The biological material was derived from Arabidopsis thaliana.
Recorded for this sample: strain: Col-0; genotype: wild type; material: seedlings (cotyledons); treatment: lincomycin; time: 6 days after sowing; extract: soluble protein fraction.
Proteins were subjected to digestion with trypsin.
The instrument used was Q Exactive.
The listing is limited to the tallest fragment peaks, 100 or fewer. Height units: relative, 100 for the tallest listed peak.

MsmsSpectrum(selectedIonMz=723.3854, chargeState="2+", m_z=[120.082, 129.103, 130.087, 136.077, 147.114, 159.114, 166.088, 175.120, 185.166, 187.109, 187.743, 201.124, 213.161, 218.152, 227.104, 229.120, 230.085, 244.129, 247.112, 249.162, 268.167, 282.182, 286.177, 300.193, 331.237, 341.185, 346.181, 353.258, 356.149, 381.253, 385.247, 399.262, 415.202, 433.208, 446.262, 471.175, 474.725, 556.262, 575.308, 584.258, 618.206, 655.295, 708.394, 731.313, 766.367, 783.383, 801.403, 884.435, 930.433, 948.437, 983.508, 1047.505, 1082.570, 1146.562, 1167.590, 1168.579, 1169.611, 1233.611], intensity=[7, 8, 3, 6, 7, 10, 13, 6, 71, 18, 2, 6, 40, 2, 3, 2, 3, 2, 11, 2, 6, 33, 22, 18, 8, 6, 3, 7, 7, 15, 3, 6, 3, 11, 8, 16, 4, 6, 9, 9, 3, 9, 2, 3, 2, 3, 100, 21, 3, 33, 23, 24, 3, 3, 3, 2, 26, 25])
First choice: IVSVVM[+15.9949]PEEDLAK (99%)
Formula: C63H108N14O22S
Precursor error: +5.5 ppm
Bonds covered: 10 of 12
Precursor neutral mass: 1444.756 Da
Order not shown by the fragments: I1-V2, P7-E8
Ions assigned: y1-H2O 129.103; y1-NH3 130.087; y1 147.114; internal VS-CO 159.114; a2 185.166; internal VS 187.109; y2-NH3 201.124; b2 213.161; y2 218.152; internal PE 227.104; internal DL 229.120; internal VM[+15.9949] 247.112; internal VSV-H2O 268.167; b3-H2O 282.182; internal VSV 286.177; b3 300.193; y3 331.237; internal VVM[+15.9949] 346.181; internal PEE 356.149; b4-H2O 381.253; internal VSVV 385.247; b4 399.262; y4 446.262; internal PEED 471.175; y8 2+ 474.725; y5 575.308; internal PEEDL 584.258; internal PEEDLA 655.295; y7-H2O 783.383; y7 801.403; y8-CH4SO 884.435; y8-H2O 930.433; y8 948.437; y9-CH4SO 983.508; y9 1047.505; y10 1146.562; y11-CH4SO 1169.611; y11 1233.611